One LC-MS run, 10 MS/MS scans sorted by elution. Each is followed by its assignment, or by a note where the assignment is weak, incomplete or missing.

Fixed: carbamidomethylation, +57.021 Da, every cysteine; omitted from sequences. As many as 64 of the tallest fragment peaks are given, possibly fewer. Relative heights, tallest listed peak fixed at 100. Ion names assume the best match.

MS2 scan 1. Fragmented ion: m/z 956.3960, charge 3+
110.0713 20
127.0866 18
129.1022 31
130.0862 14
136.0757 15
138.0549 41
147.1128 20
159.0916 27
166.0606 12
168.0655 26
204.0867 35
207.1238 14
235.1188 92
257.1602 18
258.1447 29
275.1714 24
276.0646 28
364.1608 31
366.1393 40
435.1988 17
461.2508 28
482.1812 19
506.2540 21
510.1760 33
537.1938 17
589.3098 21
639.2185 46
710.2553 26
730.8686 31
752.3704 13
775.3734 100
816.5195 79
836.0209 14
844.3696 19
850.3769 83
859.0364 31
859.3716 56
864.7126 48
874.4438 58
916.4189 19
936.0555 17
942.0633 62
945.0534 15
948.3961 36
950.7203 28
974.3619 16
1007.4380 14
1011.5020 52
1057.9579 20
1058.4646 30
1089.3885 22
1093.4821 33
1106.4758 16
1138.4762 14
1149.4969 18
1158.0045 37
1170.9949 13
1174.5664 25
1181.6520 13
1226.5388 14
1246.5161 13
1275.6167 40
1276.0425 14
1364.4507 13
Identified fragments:
ion	m/z
y1	147.1128
y2	275.1714
y3	461.2508
y4	589.3098
y6	775.3734
y7	874.4438
y8	1011.5020
y8^2	506.2540
y9	1174.5664
y10	1275.6167
y12^2	752.3704
y21^3	864.7126
b2	276.0646
b4	510.1760
b5	639.2185
b6	710.2553
b11	1364.4507
y1-18	129.1022
y1-17	130.0862
y2-18	257.1602
y2-17	258.1447
y18-17^2	1106.4758
y19-17^2	1170.9949
a4	482.1812
p-17^3	950.7203
PHE internal	364.1608
PHEA internal	435.1988
imm(H)	110.0713
imm(Y)	136.0757
imm(W)	159.0916
Plausible peptides:
1. CDPHEATCYDDGK[Carbamyl]TYHVGEQWQK (0.85)
Source protein: Fibronectin (FN1, P02751)
Precursor neutral mass: 2866.166 Da

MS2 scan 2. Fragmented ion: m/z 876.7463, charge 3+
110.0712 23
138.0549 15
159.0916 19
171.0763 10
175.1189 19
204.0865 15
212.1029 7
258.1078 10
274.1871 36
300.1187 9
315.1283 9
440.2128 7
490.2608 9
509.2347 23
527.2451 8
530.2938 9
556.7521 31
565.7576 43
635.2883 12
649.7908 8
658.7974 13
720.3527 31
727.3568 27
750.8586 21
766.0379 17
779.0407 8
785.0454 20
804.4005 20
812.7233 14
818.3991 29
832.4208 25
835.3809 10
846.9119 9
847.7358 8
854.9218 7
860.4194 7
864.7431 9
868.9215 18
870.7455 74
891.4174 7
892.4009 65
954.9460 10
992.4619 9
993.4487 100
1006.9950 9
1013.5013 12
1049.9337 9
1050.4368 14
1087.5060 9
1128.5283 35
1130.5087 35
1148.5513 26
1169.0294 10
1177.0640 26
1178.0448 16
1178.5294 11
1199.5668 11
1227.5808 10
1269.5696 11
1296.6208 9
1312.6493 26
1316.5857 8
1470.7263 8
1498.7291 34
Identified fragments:
ion	m/z
y1	175.1189
y2	274.1871
y4	490.2608
y6	720.3527
y7	835.3809
y8	892.4009
y9	993.4487
y10	1130.5087
y10^2	565.7576
y11	1316.5857
y11^2	658.7974
y13^2	750.8586
y17^2	1006.9950
y20^2	1148.5513
y21^2	1177.0640
y21^3	785.0454
y23^3	847.7358
b10	1013.5013
b11	1128.5283
b12	1199.5668
b13	1312.6493
b14	1498.7291
b15^2	818.3991
b16^2	868.9215
b18^2	954.9460
y10-18^2	556.7521
y11-18^2	649.7908
b3-18	258.1078
b4-18	315.1283
b22-18^2	1169.0294
a14	1470.7263
p-18^3	870.7455
GPG internal	212.1029
imm(H)	110.0712
imm(W)	159.0916
Plausible peptides:
1. SSTGPGEQLRN[Deamidated]ALWHTGDTESQ[Deamidated]VR (0.98)
Source protein: Cartilage oligomeric matrix protein (COMP, P49747)
Precursor neutral mass: 2627.217 Da

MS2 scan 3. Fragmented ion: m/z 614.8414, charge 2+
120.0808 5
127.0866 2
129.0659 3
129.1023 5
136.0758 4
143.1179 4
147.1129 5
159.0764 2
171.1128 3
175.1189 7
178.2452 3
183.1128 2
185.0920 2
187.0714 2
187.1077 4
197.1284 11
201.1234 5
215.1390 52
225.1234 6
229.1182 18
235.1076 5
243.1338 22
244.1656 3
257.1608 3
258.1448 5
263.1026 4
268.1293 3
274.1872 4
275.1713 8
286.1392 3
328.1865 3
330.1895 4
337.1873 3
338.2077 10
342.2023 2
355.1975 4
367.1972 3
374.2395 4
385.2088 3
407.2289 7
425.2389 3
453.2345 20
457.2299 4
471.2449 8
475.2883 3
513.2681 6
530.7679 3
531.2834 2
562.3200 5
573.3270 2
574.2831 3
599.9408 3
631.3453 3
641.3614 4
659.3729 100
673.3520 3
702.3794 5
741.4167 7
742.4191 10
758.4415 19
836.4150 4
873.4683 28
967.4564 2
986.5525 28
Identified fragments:
ion	m/z
y1	147.1129
y2	275.1713
y3	374.2395
y4	475.2883
y5	562.3200
y6	659.3729
y6^2	330.1895
y7	758.4415
y8	873.4683
y9	986.5525
b2	243.1338
b4	471.2449
y1-18	129.1023
y2-18	257.1608
y2-17	258.1448
y6-18	641.3614
y7-17	741.4167
b2-18	225.1234
b3-18	338.2077
b4-18	453.2345
a2	215.1390
TV-18 internal	183.1128
PS internal	185.0920
VP internal	197.1284
TV internal	201.1234
LD internal	229.1182
PST-18 internal	268.1293
PST internal	286.1392
LDV internal	328.1865
ILD internal	342.2023
VPST internal	385.2088
LDVP internal	425.2389
PSTVQ internal	513.2681
Plausible peptides:
1. EILDVPSTVQK (0.99)
Source protein: Fibronectin (FN1, P02751)
Precursor neutral mass: 1227.668 Da

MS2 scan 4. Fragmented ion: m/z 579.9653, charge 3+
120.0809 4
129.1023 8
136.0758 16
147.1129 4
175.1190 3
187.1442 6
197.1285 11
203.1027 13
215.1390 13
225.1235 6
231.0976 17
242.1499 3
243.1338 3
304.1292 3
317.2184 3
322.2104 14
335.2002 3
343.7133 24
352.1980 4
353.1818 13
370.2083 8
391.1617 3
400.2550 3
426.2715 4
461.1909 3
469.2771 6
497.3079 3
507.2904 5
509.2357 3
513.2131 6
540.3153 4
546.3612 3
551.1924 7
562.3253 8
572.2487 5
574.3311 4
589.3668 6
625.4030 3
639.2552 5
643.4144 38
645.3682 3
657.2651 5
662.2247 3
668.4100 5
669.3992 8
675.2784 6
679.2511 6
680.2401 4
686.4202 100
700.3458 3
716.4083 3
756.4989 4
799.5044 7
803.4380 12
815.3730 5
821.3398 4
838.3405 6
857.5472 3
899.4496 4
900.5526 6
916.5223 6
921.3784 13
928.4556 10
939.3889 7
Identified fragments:
ion	m/z
y1	147.1129
y3	317.2184
y5	589.3668
y6	686.4202
y6^2	343.7133
y7	799.5044
y7^2	400.2550
y8	900.5526
b2	243.1338
b6	675.2784
b7	838.3405
b8	939.3889
y1-18	129.1023
y6-18	668.4100
y6-17	669.3992
y6-17^2	335.2002
b2-18	225.1235
b3-18	353.1818
b4-18	513.2131
b6-18	657.2651
b8-18	921.3784
a2	215.1390
IQ internal	242.1499
PTK[Carbamyl]-18 internal	352.1980
PTK[Carbamyl] internal	370.2083
PTK[Carbamyl]V internal	469.2771
PTK[Carbamyl]VA internal	540.3153
imm(Y)	136.0758
Plausible peptides:
1. EIQCSGYTLPTK[Carbamyl]VAK (0.90)
Source protein: Cartilage intermediate layer protein 1 (CILP, O75339)
Precursor neutral mass: 1736.874 Da

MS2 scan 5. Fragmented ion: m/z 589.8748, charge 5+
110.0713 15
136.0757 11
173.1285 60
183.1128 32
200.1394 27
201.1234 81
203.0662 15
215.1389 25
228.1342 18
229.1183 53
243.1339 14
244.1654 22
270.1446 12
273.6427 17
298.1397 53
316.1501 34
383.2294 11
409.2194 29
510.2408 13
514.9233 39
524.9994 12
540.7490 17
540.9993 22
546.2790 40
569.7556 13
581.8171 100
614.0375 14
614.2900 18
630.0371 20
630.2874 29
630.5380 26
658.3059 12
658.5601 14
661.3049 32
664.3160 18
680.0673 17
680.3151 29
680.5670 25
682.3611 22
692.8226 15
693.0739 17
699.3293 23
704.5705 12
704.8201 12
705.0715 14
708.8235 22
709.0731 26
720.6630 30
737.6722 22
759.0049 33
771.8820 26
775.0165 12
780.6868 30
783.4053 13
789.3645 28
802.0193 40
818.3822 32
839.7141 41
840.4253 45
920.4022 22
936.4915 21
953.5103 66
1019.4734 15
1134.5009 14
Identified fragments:
ion	m/z
y3	409.2194
y4	546.2790
y4^2	273.6427
y5	661.3049
y6	789.3645
y7	920.4022
y8	1019.4734
y8^2	510.2408
y9	1134.5009
y15^3	630.2874
y17^3	720.6630
y18^3	759.0049
y19^3	802.0193
y20^3	839.7141
b2	229.1183
b3	316.1501
b3-18	298.1397
b12-17^2	699.3293
a2	201.1234
imm(H)	110.0713
Plausible peptides:
1. IDSLLEN[Deamidated]DRQQTHM[Oxidation]LDVMQDHFSR (0.45)
2. IDSLLENDRQQ[Deamidated]THM[Oxidation]LDVMQDHFSR (0.20)
3. IDSLLENDRQ[Deamidated]QTHM[Oxidation]LDVMQDHFSR (0.20)
The site of the modification is ambiguous.
Source protein: Clusterin (CLU, P10909)
Precursor neutral mass: 2944.338 Da

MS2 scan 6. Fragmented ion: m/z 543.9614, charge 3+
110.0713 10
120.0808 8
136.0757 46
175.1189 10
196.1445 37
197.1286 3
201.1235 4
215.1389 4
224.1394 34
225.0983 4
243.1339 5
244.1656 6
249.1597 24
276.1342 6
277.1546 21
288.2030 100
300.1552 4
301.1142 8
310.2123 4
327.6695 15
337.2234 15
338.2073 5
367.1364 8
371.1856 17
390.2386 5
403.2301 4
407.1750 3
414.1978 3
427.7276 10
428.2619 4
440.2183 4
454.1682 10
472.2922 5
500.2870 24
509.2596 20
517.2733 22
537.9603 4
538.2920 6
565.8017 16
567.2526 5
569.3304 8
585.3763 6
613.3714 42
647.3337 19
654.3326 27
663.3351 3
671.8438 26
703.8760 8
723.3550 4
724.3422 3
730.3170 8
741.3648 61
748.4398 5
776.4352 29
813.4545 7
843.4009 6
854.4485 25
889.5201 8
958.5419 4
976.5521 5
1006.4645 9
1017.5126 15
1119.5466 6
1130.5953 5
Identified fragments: -
Plausible peptides: unassigned
Precursor neutral mass: 1628.862 Da

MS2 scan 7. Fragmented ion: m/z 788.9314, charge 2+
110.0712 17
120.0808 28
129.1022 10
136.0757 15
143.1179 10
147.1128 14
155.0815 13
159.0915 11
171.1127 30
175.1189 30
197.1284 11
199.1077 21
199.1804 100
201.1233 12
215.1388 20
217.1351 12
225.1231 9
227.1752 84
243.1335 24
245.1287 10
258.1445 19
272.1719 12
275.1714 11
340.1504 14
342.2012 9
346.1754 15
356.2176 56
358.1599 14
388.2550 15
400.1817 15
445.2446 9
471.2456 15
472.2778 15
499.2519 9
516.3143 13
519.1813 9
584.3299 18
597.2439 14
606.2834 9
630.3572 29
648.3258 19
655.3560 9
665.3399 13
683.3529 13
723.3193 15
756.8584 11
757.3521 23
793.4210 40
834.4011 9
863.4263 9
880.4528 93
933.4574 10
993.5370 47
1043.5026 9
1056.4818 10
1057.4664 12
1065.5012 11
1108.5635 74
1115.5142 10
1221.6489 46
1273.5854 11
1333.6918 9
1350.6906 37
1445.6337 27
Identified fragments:
ion	m/z
y1	147.1128
y2	275.1714
y3	388.2550
y4	516.3143
y5	630.3572
y6	793.4210
y7	880.4528
y8	993.5370
y9	1108.5635
y10	1221.6489
y11	1350.6906
b2	227.1752
b3	356.2176
b5	584.3299
y1-18	129.1022
y2-17	258.1445
y7-17	863.4263
a2	199.1804
LS internal	201.1233
LE-28 internal	215.1388
LE-18 internal	225.1231
LE internal	243.1335
ELD-18 internal	340.1504
LDL internal	342.2012
ELD internal	358.1599
LELD internal	471.2456
imm(Y)	136.0757
Plausible peptides:
1. LLELDLSYNQLQK (0.99)
Source protein: Fibromodulin (FMOD, Q06828)
Precursor neutral mass: 1575.848 Da

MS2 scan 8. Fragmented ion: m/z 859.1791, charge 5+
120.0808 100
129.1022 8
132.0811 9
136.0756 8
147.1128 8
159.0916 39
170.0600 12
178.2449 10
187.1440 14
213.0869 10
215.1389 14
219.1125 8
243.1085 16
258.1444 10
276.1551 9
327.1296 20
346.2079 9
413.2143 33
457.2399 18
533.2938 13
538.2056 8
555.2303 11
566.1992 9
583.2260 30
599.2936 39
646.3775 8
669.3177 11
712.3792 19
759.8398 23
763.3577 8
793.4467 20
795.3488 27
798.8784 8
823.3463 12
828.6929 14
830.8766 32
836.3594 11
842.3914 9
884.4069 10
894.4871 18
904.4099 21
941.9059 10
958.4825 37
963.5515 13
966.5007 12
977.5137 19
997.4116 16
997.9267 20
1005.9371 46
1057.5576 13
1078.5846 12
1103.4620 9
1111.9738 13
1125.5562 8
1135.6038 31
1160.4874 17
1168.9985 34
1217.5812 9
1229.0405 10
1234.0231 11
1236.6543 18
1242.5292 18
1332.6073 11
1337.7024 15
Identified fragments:
ion	m/z
y1	147.1128
y2	276.1551
y3	413.2143
y4	599.2936
y5	712.3792
y7	958.4825
y8	1057.5576
y9	1217.5812
y10	1332.6073
y12^2	759.8398
y14^2	830.8766
y15^2	904.4099
b5	583.2260
b13^2	836.3594
b15^2	941.9059
b16^2	1005.9371
b18^2	1111.9738
b19^2	1168.9985
b20^2	1242.5292
b20^3	828.6929
y1-18	129.1022
y2-18	258.1444
y6-17	842.3914
y7-64	894.4871
y14-64^2	798.8784
b18-17^2	1103.4620
b19-17^2	1160.4874
b20-17^2	1234.0231
a5	555.2303
PD internal	213.0869
FA internal	219.1125
NQ internal	243.1085
PDN internal	327.1296
imm(F)	120.0808
imm(W)	159.0916
Plausible peptides:
1. WSDGHPMQFENWRPNQPDNFFAAGEDCVVM[Oxidation]IWHEK selected as M+1 (0.99)
Source protein: Aggrecan core protein (ACAN, P16112)
Precursor neutral mass: 4290.859 Da (M+1 peak)

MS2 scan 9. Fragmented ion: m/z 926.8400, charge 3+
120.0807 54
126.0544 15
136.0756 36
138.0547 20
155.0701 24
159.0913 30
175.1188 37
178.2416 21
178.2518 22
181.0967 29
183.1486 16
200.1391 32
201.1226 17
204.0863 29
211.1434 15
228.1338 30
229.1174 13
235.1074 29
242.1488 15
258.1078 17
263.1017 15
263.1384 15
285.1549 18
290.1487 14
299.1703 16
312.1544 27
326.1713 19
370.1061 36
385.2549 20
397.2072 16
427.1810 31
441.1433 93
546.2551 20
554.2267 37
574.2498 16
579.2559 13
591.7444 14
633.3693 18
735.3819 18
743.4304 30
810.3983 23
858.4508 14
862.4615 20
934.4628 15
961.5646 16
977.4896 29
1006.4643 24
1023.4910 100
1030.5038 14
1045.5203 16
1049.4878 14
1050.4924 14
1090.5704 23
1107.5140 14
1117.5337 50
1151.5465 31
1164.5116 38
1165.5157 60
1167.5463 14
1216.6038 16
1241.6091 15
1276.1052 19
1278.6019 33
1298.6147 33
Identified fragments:
ion	m/z
y7	743.4304
y8	858.4508
y10	1030.5038
y11	1117.5337
y12	1216.6038
b2	228.1338
b3	285.1549
a2	200.1391
Plausible peptides:
1. NLGLLDPNSVSLIILVSDGDPTVGELK (0.85)
Source protein: Inter-alpha-trypsin inhibitor heavy chain H2 (ITIH2, P19823)
Precursor neutral mass: 2777.498 Da

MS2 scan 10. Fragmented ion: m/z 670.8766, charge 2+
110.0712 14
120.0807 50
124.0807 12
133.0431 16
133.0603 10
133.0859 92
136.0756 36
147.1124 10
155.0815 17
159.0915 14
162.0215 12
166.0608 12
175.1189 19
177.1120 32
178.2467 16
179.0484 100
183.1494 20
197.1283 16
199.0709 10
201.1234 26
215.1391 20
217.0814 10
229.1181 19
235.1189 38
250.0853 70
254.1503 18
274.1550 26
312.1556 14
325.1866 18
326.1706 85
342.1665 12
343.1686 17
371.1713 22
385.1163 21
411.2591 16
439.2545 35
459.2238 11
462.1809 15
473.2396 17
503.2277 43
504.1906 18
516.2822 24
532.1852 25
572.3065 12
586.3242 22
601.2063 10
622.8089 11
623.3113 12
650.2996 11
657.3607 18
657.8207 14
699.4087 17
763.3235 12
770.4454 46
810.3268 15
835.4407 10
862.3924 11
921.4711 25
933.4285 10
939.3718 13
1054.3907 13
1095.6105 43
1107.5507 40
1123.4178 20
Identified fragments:
ion	m/z
y2	133.0603
b5	586.3242
b6	699.4087
b7	770.4454
b10	1095.6105
a2	183.1494
imm(F)	120.0807
Plausible peptides:
1. LPFLDIAPLDIGG (0.80)
Precursor neutral mass: 1339.739 Da

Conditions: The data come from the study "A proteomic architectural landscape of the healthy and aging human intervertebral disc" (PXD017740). The sample was sourced from Homo sapiens. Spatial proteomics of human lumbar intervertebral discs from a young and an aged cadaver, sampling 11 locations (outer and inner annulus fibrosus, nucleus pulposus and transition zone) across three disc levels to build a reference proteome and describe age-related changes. Pulverised disc tissue extracted with 4M GuHCl, ethanol precipitated, reduced/alkylated, trypsin/LysC digested, high-pH reversed-phase fractionated into 4 fractions; nanoLC C18 50 cm, Orbitrap Fusion Lumos, positive DDA, HCD, label-free MaxQuant LFQ. Sample conditions: material: intervertebral disc; extract: 4M guanidine hydrochloride extract, tryptic peptides; fraction: high pH reversed-phase fraction 2. Peptides were generated by digestion with trypsin. Spectra were recorded on Orbitrap Fusion Lumos using HCD fragmentation.